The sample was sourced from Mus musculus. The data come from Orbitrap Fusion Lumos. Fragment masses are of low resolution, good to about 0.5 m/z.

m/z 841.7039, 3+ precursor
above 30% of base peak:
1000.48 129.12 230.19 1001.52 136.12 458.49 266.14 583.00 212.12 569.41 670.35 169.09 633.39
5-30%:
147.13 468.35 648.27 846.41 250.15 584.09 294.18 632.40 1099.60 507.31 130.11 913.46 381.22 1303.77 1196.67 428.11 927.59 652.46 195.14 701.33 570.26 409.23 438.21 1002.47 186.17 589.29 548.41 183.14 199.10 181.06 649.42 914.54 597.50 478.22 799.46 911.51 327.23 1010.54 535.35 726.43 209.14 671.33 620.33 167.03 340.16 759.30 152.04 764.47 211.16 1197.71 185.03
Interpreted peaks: 147.13: y1, 294.18: y2, 381.22: y3, 468.35: y4, 569.41: y5, 670.35: y6, 799.46: y7, 913.46: y8, 1000.48: y9, 1099.60: y10, 1196.67: y11, 927.59: b16²⁺, 129.12: y1-H2O, 633.39: y12-H3PO4²⁺, 209.14: b2-H2O, 438.21: b4-H2O, 535.35: b5-H2O, 199.10: a2, 671.33: y6 isotope, 1001.52: y9 isotope
Putative IDs: {"EPTKPLES[+79.9663]PTS[+79.9663]PVSNETTSSFK": "80%", "EPTKPLESPT[+79.9663]S[+79.9663]PVSNETTSSFK": "5%", "EPTKPLES[+79.9663]PT[+79.9663]SPVSNETTSSFK": "5%"}
The fragments leave the site open.
Measured neutral mass: 2522.090 Da